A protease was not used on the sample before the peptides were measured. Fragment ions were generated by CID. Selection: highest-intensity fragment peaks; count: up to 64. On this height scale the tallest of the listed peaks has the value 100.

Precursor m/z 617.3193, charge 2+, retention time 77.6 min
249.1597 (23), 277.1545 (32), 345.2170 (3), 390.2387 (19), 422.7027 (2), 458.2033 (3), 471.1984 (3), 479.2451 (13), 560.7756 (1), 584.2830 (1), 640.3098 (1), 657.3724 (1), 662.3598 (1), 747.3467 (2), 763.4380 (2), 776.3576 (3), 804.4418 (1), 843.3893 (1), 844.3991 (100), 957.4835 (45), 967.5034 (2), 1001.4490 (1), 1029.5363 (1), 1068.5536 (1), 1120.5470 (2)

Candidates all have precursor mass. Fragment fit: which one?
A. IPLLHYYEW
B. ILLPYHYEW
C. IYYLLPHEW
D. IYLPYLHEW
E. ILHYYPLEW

Option: D; peptide: IYLPYLHEW. In terms of matched b and y ions, the counts are 3 for A, 3 for B, 8 for C, 13 for D and 3 for E.

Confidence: 99%
Explained peaks:
249.1597  a2
277.1545  b2
390.2387  b3
422.7027  y6++
471.1984  y3
479.2451  y7++
560.7756  y8++
584.2830  y4
640.3098  int. PYLHE
747.3467  y5
763.4380  b6
844.3991  y6
957.4835  y7
1029.5363  b8
1120.5470  y8
Likely co-fragmented peptide: KQLTWFYTF/2 at m/z 617.32, with b5 657.3724, b6 804.4418, b7 967.5034, b8 1068.5536